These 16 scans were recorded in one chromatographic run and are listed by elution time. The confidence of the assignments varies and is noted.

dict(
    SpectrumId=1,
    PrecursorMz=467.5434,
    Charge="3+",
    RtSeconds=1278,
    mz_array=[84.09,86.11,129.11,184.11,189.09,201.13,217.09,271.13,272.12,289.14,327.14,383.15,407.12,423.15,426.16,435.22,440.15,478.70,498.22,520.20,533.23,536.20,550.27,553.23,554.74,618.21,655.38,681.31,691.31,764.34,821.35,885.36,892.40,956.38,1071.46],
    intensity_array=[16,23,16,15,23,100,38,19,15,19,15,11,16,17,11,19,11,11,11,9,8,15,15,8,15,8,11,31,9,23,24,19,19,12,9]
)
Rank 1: DLTDAGM[Oxidation]MDC[Carbamidomethyl]KK [more likely than not, 70%]; or DLTDAGMM[Oxidation]DC[Carbamidomethyl]KK [less likely, 15%]
Too few site-determining ions to place the modification firmly.
Assignments for the leading candidate:
- y4, 550.27
- y5, 681.31
- y7, 885.36
- y8, 956.38
- y8++, 478.70
- y4-NH3, 533.23
- y8-CH4SO, 892.40
- b5-H2O, 498.22

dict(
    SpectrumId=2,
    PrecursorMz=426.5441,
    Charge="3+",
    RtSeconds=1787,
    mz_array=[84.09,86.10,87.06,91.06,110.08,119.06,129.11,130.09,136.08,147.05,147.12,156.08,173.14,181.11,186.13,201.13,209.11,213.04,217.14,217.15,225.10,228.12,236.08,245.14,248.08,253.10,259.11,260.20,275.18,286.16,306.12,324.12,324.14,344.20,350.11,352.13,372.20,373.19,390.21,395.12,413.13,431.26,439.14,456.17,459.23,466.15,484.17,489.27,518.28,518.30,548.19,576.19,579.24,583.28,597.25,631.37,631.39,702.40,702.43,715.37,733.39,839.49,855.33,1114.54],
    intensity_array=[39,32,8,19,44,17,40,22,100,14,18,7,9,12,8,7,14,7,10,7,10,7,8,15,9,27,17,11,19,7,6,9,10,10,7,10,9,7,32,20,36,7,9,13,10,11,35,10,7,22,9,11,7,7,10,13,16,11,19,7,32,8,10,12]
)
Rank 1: YC[Carbamidomethyl]DHALSGNLK [highly likely, 90%]
Assignments:
- y2, 260.20
- y4, 431.26
- y5, 518.30
- y6, 631.39
- y7, 702.43
- y8, 839.49
- y10, 1114.54
- b4, 576.19
- b5++, 324.12

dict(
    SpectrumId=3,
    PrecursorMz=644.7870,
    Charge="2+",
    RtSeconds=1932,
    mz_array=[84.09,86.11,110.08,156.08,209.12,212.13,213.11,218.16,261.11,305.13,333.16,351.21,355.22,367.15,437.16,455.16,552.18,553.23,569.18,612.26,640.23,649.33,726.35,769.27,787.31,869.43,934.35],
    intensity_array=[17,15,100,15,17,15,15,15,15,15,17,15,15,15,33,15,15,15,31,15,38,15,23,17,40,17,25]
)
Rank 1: DSDHNAFFHAK [highly likely, 90%]
Assignments:
- b4, 455.16
- b6, 640.23
- b7, 787.31

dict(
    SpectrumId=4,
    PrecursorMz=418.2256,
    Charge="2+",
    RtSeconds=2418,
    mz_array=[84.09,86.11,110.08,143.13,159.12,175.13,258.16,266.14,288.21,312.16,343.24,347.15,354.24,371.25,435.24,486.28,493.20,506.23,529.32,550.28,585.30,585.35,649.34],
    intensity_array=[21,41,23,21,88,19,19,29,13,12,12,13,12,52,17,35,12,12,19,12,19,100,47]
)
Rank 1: SVVDM[Oxidation]IR [highly likely, 90%]
Assignments:
- y2, 288.21
- y3, 435.24
- y5, 649.34

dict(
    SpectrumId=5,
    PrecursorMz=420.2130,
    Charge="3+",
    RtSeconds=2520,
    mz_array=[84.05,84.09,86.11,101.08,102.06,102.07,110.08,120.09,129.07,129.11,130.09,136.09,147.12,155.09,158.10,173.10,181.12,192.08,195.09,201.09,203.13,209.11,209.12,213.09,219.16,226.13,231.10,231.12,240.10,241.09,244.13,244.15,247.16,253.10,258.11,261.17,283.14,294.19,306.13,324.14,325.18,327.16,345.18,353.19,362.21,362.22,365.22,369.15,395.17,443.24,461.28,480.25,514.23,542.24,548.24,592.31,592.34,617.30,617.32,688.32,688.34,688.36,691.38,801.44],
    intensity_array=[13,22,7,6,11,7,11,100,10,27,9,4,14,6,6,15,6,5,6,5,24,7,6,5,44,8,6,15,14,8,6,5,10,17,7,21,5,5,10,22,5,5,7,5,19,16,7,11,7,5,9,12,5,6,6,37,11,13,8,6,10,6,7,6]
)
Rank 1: AEEQIAHDAFK [highly likely, 90%]
Assignments:
- y3, 365.22
- y4, 480.25
- y5, 617.30
- y6, 688.34
- y7, 801.44
- b2, 201.09
- b10-NH3++, 548.24

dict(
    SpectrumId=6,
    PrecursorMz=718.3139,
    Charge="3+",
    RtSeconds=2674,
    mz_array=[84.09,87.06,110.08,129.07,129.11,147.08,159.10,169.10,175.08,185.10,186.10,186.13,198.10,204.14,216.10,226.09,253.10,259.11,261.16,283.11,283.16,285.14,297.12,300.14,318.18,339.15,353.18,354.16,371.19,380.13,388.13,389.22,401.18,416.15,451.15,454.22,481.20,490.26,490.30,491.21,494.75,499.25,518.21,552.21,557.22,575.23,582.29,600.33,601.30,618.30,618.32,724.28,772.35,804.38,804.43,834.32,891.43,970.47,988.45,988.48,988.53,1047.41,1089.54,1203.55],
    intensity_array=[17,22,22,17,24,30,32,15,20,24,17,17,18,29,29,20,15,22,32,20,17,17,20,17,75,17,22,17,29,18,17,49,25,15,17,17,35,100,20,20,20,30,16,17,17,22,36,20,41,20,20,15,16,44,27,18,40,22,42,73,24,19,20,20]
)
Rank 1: SSSNGM[Oxidation]ANNANTPSWQTAGGGK [highly likely, 90%]
Assignments:
- y4, 318.18
- y5, 389.22
- y6, 490.26
- y7, 618.32
- y9, 891.43
- y10, 988.48
- y10++, 494.75
- y11, 1089.54
- y7-NH3, 601.30
- y10-H2O, 970.47
- int(NANT), 401.18

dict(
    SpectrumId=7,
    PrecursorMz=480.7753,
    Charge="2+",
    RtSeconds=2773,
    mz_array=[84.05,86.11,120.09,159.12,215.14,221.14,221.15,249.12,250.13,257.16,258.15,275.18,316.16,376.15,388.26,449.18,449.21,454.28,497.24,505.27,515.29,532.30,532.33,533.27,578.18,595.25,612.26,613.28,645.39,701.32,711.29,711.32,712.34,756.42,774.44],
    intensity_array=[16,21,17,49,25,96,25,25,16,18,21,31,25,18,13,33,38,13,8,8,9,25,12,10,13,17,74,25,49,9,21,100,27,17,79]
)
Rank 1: SVEIGSIQK [highly likely, 90%]
Assignments:
- y3, 388.26
- y6, 645.39
- y7, 774.44
- b3, 316.16
- y2-H2O, 257.16
- y2-NH3, 258.15
- y5-NH3, 515.29
- y7-H2O, 756.42

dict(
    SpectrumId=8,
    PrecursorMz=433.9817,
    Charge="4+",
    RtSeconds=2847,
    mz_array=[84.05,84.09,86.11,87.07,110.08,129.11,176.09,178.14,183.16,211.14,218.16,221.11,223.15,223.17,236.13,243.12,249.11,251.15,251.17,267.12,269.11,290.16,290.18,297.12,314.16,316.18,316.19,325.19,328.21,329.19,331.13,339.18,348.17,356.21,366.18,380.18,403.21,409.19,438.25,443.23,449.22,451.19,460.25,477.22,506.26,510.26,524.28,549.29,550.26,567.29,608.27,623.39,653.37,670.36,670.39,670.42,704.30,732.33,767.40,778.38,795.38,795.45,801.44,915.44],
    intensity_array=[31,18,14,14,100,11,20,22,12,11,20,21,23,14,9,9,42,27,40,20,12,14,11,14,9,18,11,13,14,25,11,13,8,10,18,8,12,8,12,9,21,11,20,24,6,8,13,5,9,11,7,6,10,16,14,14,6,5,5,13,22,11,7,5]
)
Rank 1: HLTSQVEHMPLNQAK [highly likely, 90%]
Assignments:
- y4, 460.25
- y6, 670.39
- y7, 801.44
- b2, 251.15
- b5, 567.29
- b7, 795.38
- y4-NH3, 443.23
- y6-NH3, 653.37
- b5-NH3, 550.26
- b7-NH3, 778.38
- b8-NH3, 915.44
- a2, 223.15

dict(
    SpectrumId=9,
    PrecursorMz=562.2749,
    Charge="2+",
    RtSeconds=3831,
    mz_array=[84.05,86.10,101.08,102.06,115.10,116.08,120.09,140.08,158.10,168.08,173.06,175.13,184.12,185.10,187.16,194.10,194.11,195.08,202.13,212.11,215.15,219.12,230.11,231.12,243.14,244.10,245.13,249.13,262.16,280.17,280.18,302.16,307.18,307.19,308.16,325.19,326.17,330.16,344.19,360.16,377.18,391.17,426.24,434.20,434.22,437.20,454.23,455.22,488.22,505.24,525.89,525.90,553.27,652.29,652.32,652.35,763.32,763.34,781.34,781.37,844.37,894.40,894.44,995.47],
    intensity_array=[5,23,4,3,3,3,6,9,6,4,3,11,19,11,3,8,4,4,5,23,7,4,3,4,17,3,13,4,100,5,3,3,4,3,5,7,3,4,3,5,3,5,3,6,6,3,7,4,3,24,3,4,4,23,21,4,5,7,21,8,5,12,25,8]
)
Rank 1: QTLEFAGDSR [almost certain, 99%]
Assignments:
- y3, 377.18
- y4, 434.20
- y5, 505.24
- y6, 652.32
- y7, 781.34
- y8, 894.44
- y9, 995.47
- b2, 230.11
- y5-NH3, 488.22
- y7-H2O, 763.34
- b3-H2O, 325.19
- b3-NH3, 326.17
- b4-H2O, 454.23
- b4-NH3, 455.22
- b8-H2O, 844.37
- prec-H2O++, 553.27

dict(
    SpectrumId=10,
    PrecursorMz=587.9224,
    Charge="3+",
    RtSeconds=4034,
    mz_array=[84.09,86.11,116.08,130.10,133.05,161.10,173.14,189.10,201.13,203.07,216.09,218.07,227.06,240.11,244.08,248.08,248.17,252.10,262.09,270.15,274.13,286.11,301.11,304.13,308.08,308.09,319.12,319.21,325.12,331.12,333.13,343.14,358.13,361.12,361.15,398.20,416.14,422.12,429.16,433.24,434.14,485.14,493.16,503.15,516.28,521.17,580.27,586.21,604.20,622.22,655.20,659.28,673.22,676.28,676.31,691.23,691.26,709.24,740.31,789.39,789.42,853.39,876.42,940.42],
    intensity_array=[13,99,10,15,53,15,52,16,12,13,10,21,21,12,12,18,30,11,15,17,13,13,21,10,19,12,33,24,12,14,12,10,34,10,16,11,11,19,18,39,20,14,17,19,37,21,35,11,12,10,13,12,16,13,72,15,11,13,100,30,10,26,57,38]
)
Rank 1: TSC[Carbamidomethyl]GTDSLSLC[Carbamidomethyl]M[Oxidation]NATK [highly likely, 90%]
Assignments:
- y4, 433.24
- y5, 580.27
- y6, 740.31
- y7, 853.39
- y8, 940.42
- b6, 622.22
- b7, 709.24
- y6-CH4SO, 676.31
- y7-CH4SO, 789.39
- y8-CH4SO, 876.42
- b6-H2O, 604.20
- b7-H2O, 691.23
- int(C[Carbamidomethyl]M[Oxidation]N), 422.12

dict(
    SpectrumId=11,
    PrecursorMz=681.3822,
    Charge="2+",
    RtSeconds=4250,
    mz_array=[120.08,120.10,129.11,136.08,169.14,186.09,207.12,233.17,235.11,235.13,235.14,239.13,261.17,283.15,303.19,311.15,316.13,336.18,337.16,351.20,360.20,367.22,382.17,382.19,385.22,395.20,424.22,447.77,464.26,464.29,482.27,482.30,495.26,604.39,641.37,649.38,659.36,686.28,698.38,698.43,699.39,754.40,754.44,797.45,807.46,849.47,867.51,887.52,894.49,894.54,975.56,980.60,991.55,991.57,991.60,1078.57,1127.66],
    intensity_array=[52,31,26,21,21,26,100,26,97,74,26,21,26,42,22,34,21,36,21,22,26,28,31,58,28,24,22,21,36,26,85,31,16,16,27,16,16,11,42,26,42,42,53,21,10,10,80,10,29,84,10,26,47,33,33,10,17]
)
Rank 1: AYFLISGKPHTK [highly likely, 90%]
Assignments:
- y3, 385.22
- y4, 482.27
- y8, 867.51
- y9, 980.60
- y10, 1127.66
- b2, 235.11
- b3, 382.17
- b4, 495.26
- y4-H2O, 464.26
- y6-H2O, 649.38

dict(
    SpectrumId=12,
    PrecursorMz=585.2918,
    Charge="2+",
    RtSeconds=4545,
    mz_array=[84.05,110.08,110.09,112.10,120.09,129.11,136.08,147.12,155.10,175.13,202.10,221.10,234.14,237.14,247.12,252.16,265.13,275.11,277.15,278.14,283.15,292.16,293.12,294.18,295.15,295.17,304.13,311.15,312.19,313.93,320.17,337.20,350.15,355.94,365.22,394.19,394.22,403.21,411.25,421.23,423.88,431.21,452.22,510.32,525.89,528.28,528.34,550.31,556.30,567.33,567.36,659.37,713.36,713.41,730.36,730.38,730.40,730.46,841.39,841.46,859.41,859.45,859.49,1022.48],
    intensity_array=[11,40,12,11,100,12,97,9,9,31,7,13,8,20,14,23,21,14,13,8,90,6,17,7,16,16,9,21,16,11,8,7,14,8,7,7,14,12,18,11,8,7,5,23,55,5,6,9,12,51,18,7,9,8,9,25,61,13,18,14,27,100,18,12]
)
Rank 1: FYEYGVVHR [almost certain, 99%]
Assignments:
- y3, 411.25
- y4, 510.32
- y6, 730.40
- y7, 859.45
- y2-NH3, 295.15
- y3-NH3, 394.22
- y5-NH3, 550.31
- y7-H2O++, 421.23
- imm. R, 129.11

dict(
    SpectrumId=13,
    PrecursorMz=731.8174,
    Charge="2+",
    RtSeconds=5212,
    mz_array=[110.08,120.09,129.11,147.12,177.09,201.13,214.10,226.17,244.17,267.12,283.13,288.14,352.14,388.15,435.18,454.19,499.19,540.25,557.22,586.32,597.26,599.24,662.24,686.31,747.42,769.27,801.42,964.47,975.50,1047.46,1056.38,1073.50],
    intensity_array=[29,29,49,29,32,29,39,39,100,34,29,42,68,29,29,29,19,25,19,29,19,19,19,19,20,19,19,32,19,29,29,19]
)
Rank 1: M[Oxidation]GFM[Oxidation]YSQGDAVPK [highly likely, 90%]
Assignments:
- y6, 586.32
- y8, 801.42
- y9, 964.47
- b5, 662.24

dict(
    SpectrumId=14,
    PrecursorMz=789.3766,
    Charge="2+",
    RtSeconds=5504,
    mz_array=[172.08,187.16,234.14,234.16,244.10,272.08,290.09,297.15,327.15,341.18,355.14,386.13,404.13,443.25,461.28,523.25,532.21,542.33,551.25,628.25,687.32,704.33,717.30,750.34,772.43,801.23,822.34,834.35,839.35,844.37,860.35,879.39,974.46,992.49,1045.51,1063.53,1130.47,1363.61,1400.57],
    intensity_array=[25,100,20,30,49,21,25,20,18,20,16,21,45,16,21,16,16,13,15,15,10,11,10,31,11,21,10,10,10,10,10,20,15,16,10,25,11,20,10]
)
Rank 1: TIGNEALEC[Carbamidomethyl]ENISK [highly likely, 90%]
Assignments:
- y2, 234.14
- y6, 750.34
- y7, 879.39
- y8, 992.49
- y9, 1063.53
- y12, 1363.61
- y4-H2O, 443.25
- y8-H2O, 974.46
- y9-H2O, 1045.51
- y9-H2O++, 523.25

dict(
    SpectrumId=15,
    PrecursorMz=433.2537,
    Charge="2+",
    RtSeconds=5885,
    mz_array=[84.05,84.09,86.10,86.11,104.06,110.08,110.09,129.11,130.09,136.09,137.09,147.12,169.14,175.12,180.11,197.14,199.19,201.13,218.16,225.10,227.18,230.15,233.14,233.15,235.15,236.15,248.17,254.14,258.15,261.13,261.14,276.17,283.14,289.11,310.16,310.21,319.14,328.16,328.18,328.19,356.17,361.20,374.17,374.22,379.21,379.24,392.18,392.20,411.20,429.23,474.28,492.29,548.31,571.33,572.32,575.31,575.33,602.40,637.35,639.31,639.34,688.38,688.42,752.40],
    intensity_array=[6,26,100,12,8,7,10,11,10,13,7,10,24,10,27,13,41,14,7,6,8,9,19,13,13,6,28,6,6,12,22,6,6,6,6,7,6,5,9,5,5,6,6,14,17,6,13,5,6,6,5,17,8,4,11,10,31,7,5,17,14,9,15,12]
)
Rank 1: LIM[Oxidation]LMTK [highly likely, 85%]
Assignments:
- y4, 492.29
- y5, 639.31
- y6, 752.40
- b2, 227.18
- y2-H2O, 230.15
- y3-H2O, 361.20
- y4-H2O, 474.28
- b3-CH4SO, 310.21

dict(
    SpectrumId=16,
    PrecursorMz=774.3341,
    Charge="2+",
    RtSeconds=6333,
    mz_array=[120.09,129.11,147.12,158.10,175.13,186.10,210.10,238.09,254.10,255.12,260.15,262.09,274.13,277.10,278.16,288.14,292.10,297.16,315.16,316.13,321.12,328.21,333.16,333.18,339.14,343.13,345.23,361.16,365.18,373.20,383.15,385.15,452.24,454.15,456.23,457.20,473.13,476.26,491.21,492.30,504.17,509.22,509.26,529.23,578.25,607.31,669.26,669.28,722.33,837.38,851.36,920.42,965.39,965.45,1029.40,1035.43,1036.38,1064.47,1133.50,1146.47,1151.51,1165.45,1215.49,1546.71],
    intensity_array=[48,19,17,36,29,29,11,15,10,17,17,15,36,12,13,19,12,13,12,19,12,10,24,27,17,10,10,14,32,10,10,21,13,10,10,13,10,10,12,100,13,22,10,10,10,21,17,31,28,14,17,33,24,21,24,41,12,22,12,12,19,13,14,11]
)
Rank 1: NAFSVNM[Oxidation]VC[Carbamidomethyl]GSSMK [highly likely, 90%]
Assignments:
- y2, 278.16
- y3, 365.18
- y6, 669.26
- y9, 1029.40
- b3, 333.16
- y11-CH4SO, 1151.51
- b3-NH3, 316.13
- b11-H2O, 1165.45

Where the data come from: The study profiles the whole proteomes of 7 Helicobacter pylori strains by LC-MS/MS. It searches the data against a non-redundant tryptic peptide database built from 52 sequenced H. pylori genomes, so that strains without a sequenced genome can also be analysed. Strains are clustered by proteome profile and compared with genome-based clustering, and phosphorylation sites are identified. Recorded for this sample: organism: Helicobacter pylori. The peptides come from proteins digested with trypsin.